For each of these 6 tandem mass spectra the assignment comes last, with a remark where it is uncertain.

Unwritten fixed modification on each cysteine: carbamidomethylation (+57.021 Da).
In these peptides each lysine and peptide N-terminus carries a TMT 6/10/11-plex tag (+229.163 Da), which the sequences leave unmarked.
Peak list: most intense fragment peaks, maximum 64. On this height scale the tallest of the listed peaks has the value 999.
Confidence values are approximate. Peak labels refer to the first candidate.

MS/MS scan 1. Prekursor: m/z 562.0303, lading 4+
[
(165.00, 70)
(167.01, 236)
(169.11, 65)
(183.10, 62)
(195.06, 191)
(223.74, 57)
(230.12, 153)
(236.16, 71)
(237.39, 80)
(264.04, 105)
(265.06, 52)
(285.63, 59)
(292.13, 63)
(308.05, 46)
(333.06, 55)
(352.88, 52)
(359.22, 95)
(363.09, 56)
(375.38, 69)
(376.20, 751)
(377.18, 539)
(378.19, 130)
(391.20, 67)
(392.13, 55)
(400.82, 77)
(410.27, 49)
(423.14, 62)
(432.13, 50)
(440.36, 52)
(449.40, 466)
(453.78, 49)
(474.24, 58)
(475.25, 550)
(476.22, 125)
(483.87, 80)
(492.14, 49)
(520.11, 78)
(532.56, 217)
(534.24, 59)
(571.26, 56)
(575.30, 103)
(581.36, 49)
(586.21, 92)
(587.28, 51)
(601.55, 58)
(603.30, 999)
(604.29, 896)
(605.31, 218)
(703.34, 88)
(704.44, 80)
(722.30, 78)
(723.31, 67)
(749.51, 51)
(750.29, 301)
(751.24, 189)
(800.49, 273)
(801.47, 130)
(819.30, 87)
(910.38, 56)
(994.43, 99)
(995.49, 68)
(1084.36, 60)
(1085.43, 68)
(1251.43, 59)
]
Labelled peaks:
376.20 → y1
475.25 → y2
604.29 → y3
703.34 → y4
800.49 → y5
400.82 → y5^2
449.40 → y6^2
581.36 → y8^2
474.24 → b2
603.30 → b3
750.29 → b4
910.38 → b5
1084.36 → b7
359.22 → y1-NH3
483.87 → y7-H3PO4^2
575.30 → a3
532.56 → y7^2 or y8-H3PO4^2
586.21 → y3-H2O or b3-NH3
476.22 → y2+i
605.31 → y3+i
751.24 → b4+i
801.47 → y5+i
Top candidate: FPEFCSSPS(ph)PPVEVK (0.85); or FPEFCSS(ph)PSPPVEVK (0.10)
From protein: Integrator complex subunit 3 (INTS3, Q68E01) | Organism: Homo sapiens | Residues the ladder does not order: F1-P2, P8-S9

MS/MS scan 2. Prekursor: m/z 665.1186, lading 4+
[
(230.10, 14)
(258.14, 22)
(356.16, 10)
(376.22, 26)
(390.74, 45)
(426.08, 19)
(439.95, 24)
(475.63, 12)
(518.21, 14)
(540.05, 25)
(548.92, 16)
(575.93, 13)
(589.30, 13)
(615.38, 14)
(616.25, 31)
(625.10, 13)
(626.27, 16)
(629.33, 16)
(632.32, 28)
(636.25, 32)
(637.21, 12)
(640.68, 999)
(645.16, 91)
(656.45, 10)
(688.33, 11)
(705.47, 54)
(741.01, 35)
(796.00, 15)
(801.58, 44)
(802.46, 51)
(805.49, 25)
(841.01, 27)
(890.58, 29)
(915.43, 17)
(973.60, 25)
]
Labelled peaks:
376.22 → y1
705.47 → y12^2
741.01 → y13^2
805.49 → y14^2
841.01 → y15^2
890.58 → y16^2
258.14 → b2^2
439.95 → b5^2
801.58 → y7-NH3
973.60 → y18-H3PO4^2
390.74 → b5-H3PO4^2
640.68 → parent-H3PO4^4
Top candidate: ERVPS(ph)VAEAPQLRPAGTAAAK (0.99)
From protein: KN motif and ankyrin repeat domain-containing protein 2 (KANK2, Q63ZY3) | Organism: Homo sapiens | Residues the ladder does not order: E1-R2, V3-S5, P10-A20

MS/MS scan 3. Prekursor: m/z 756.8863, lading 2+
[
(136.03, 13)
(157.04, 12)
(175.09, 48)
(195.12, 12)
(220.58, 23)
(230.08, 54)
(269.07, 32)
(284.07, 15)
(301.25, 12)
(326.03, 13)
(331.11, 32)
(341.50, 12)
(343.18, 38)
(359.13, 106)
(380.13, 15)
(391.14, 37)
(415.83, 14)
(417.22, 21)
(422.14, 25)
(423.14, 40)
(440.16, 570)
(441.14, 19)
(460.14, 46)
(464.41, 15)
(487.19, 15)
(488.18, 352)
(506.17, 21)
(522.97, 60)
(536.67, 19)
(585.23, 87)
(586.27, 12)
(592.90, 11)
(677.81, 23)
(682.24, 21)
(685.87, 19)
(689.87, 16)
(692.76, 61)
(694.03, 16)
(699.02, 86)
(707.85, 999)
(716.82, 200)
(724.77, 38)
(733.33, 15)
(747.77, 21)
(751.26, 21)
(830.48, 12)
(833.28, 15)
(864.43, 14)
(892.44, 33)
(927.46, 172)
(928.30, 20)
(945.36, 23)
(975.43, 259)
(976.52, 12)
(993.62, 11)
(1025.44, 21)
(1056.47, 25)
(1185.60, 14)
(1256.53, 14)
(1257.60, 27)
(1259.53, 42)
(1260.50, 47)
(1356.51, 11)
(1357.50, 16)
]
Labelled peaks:
175.09 → y1
343.18 → y3
440.16 → y4
1025.44 → y9
359.13 → b1
488.18 → b2
585.23 → b3
682.24 → b4
892.44 → b6
422.14 → y4-H2O
423.14 → y4-NH3
733.33 → y7-H3PO4
830.48 → y8-H3PO4
927.46 → y9-H3PO4
1056.47 → y10-H3PO4
975.43 → b7-H3PO4
331.11 → a1
460.14 → a2
751.26 → a5
707.85 → parent-H3PO4^2
747.77 → parent-H2O^2
441.14 → y4+i
586.27 → b3+i
976.52 → b7-H3PO4+i
Top candidate: EEPPPLT(ph)PPAR (0.99)
From protein: 182 kDa tankyrase-1-binding protein (TNKS1BP1, Q9C0C2) | Organism: Homo sapiens | Residues the ladder does not order: P5-L6, P9-A10

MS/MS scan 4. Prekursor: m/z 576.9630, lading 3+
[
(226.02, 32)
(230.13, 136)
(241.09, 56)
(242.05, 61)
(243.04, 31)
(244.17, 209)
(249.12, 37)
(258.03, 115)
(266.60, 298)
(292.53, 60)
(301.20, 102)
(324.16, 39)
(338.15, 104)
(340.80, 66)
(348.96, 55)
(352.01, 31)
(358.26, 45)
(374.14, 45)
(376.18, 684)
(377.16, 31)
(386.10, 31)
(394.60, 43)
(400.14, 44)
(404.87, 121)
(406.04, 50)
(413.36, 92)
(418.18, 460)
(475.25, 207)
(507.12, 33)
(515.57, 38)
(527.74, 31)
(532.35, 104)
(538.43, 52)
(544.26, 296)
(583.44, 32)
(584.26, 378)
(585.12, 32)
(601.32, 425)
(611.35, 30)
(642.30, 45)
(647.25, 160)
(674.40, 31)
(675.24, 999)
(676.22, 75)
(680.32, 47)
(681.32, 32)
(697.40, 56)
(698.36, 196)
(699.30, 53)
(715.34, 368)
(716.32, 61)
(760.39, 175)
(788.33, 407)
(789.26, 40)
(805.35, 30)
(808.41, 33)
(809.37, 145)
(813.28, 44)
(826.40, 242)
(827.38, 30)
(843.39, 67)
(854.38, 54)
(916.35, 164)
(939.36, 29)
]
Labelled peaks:
376.18 → y1
475.25 → y2
642.30 → y3
813.28 → y5
527.74 → y7^2
418.18 → b2
258.03 → b3^2
675.24 → b4
338.15 → b4^2
788.33 → b5
394.60 → b5^2
916.35 → b6
601.32 → y4-H3PO4
301.20 → y4-H3PO4^2
715.34 → y5-H3PO4
843.39 → y6-H3PO4
400.14 → b2-H2O
647.25 → a4 or y9-H2O^2
377.16 → y1+i
676.22 → b4+i
716.32 → y5-H3PO4+i
789.26 → b5+i
Top candidate: STPCIQNGS(ph)VK (0.99)
From protein: Myotubularin-related protein 10 (MTMR10, Q9NXD2) | Organism: Homo sapiens | Residues the ladder does not order: S1-T2, N7-G8

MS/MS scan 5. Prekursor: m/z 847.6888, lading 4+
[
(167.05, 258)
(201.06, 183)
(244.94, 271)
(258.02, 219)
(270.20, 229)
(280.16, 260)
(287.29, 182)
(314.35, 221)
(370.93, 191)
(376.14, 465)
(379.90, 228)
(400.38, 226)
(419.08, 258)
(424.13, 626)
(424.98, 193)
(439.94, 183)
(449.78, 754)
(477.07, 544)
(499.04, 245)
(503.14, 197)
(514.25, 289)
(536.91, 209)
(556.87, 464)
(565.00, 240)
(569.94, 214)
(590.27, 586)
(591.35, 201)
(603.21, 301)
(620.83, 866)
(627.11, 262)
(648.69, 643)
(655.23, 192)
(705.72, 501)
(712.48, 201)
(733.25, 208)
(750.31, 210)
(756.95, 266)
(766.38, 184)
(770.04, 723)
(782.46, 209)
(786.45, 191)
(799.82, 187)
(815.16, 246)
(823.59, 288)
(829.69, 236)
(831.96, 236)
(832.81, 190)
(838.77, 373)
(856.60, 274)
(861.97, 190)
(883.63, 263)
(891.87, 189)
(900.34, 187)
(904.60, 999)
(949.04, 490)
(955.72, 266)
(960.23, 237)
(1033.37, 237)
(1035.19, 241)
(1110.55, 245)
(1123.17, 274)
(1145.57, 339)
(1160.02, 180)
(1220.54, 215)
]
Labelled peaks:
376.14 → y1
477.07 → y2
590.27 → y3
750.31 → y4
424.13 → y5^2
960.23 → y6
838.77 → y13^2
449.78 → b6^2
1110.55 → b8
648.69 → b10^2
705.72 → b11^2
770.04 → b12^2
949.04 → b16^2
904.60 → b15-H2O^2
733.25 → y4-NH3 or a5
591.35 → y3+i
Top candidate: GPS(ph)PLHVLEGLESSIAAEM(ox)PSIPCLTK (0.99)
From protein: Pleckstrin homology domain-containing family G member 2 (PLEKHG2, Q9H7P9) | Organism: Homo sapiens | Residues the ladder does not order: G1-H6, V7-L8, E9-G10, I15-A16, A17-S21

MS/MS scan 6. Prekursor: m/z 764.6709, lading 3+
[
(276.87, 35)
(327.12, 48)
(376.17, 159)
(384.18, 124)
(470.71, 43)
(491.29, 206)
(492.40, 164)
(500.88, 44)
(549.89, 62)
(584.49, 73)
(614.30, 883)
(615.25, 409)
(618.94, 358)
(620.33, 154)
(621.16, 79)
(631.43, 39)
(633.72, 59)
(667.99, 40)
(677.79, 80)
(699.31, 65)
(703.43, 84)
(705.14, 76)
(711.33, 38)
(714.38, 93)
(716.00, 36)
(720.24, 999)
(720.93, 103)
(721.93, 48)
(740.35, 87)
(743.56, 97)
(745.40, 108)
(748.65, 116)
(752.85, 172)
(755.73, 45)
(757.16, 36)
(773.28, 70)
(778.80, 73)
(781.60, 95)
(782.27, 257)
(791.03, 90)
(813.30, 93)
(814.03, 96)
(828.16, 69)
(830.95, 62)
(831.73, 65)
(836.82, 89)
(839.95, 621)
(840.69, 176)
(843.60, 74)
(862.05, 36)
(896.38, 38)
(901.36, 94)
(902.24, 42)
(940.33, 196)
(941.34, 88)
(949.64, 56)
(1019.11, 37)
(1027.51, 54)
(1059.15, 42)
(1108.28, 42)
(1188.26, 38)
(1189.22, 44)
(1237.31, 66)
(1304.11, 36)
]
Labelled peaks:
376.17 → y1
491.29 → y2
620.33 → y3
384.18 → y4^2
839.95 → y12^2
614.30 → b4
711.33 → b5
940.33 → b7
1027.51 → b8
836.82 → b13^2
901.36 → b14^2
782.27 → y11-H2O^2
714.38 → b12-H3PO4^2
791.03 → y12-H3PO4^2 or y11^2
621.16 → y3+i
941.34 → b7+i
Top candidate: VDGIPNDSSDS(ph)EM(ox)EDK (0.50); or VDGIPNDSS(ph)DSEM(ox)EDK (0.45); or VDGIPNDS(ph)SDSEM(ox)EDK (0.05)
From protein: 3'-5' RNA helicase YTHDC2 (YTHDC2, Q9H6S0) | Organism: Homo sapiens

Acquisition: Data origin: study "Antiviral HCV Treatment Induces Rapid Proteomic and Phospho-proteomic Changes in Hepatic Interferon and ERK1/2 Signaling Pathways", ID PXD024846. Origin (species): Homo sapiens. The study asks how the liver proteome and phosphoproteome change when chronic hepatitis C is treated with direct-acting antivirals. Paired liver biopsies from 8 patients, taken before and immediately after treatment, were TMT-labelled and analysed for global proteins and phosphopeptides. The spectra were recorded on Orbitrap Fusion. Fragment masses are of low resolution, good to about 0.5 m/z.